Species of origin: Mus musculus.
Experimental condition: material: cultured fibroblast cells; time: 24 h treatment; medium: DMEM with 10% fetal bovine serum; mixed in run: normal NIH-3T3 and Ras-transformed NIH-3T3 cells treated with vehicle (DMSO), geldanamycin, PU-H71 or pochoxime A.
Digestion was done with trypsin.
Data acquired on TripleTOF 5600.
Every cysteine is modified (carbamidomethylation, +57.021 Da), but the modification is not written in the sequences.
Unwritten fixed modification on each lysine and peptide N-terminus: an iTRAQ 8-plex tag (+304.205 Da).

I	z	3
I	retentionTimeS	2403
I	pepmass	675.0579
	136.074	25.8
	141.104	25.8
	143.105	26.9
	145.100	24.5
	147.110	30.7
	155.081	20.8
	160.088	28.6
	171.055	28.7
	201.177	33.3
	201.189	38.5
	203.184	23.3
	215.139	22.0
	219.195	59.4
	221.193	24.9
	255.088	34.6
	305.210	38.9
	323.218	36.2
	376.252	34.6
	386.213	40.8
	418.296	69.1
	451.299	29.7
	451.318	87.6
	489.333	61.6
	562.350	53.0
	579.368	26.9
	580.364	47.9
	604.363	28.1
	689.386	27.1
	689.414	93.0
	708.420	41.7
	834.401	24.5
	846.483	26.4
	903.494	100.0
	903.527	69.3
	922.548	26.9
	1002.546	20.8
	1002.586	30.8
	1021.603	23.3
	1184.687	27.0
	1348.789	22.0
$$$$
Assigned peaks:
ion	m/z
y1+	451.318
y2+	579.368
y3+	708.420
y5+	922.548
y6+	1021.603
b1+	376.252
b2+	489.333
b4+	689.414
b6+	903.494
b7+	1002.586
y2-NH3+	562.350
b9-H2O+	1184.687
whole tag	305.210
Peptide: ALAEVDVVTLEQK
Estimated probability: 0.90
Mods: only the fixed ones
Precursor error: -15.0 ppm
Explained intensity: 42%
Order not shown by the fragments: A3-E4, V5-D6, T9-L10